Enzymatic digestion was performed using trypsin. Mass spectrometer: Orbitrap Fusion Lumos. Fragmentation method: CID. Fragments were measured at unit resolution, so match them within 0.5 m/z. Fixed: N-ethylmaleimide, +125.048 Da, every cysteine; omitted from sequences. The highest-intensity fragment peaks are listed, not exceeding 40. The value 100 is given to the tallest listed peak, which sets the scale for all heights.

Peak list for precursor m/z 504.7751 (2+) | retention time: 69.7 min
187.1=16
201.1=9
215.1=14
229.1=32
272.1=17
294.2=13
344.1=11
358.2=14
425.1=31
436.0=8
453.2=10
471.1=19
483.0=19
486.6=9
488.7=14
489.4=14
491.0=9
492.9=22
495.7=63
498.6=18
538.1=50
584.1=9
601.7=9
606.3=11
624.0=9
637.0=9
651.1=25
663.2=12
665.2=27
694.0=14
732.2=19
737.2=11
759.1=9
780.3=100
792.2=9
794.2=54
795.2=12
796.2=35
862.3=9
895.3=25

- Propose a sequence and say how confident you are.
  LDEIIMFK
Probability correct: 0.99

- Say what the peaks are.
  y2 = 294.2, y3 = 425.1, y4 = 538.1, y5 = 651.1, y6 = 780.3, y7 = 895.3, b2 = 229.1, b4 = 471.1, b5 = 584.1, b7 = 862.3, b4-H2O = 453.2, p-H2O 2+ = 495.7

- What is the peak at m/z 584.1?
  The peak at m/z 584.1 is b5: the first 5 residues (LDEII), charge 1+.

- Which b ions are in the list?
  b2, b4, b5 and b7.

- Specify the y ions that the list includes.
  y2, y3, y4, y5, y6 and y7.